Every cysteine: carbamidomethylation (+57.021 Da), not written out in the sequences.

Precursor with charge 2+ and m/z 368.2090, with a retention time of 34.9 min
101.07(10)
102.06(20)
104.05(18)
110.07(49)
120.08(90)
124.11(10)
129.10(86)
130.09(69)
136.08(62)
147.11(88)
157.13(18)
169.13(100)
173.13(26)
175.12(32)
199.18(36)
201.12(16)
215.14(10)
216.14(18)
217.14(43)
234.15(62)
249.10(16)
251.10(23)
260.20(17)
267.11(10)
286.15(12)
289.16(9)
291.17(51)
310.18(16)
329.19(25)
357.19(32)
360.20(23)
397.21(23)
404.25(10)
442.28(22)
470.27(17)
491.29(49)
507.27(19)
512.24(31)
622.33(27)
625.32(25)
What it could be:
1. LMSIGSK, probability 99%
Formula: C31H58N8O10S
Calculated mass: 734.3997 Da
Precursor mass error: +5.1 ppm
Matched intensity: 39%
Cleavages seen: 6 of 6
Protein match: FIST domain-containing protein (CAALFM_C501190WA, A0A1D8PN37)
Protein's organism: Candida albicans
Measured neutral mass: 734.403 Da
Identified fragments: 147.11 is y1 | 234.15 is y2 | 291.17 is y3 | 404.25 is y4 | 491.29 is y5 | 622.33 is y6 | 129.10 is y1-H2O | 130.09 is y1-NH3 | 216.14 is y2-H2O | 217.14 is a2 | 104.05 is imm(M)

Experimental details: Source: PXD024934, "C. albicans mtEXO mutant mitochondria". Source organism: Candida albicans. The sample: material: isolated mitochondria; extract: FASP trypsin digest. The protein sample was treated with trypsin for digestion. Tandem mass spectra were obtained on LTQ Orbitrap Elite by means of HCD fragmentation.